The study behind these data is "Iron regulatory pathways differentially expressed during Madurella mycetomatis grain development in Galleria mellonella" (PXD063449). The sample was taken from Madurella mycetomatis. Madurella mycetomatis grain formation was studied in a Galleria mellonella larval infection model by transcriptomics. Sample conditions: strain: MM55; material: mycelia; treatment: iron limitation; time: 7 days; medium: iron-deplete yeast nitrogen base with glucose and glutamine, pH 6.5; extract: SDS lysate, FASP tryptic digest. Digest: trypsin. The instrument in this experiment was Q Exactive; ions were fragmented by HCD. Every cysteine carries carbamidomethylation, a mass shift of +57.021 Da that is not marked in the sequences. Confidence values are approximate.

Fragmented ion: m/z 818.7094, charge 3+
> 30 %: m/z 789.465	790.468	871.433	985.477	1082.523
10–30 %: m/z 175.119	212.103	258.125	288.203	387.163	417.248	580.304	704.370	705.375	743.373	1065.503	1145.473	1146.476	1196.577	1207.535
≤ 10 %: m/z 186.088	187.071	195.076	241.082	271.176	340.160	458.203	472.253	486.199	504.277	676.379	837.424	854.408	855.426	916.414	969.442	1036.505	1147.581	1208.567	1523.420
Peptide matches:
* SKNAAGEEENDLNPNQYYEIR: very strong, 99%
Chemical formula: C103H156N30O40
Mass error: -1.3 ppm
Matched intensity: 63%
Bond coverage: 12 of 20
Protein match: Lysine--tRNA ligase (MMYC01_200066, A0A150ASN7)
Residues: 60-80
Species: Madurella mycetomatis
Fragment matches: {"y1": 175.119, "y2": 288.203, "y3": 417.248, "y4": 580.304, "y5": 743.373, "y6": 871.433, "y7": 985.477, "y8": 1082.523, "y9": 1196.577, "b5": 472.253, "b9": 916.414, "b11": 1145.473, "y2-NH3": 271.176, "y6-NH3": 854.408, "y8-NH3": 1065.503, "int(NA)": 186.088, "int(GE)": 187.071, "int(NP)": 212.103, "int(PNQ)": 340.160, "b11 iso1": 1146.476}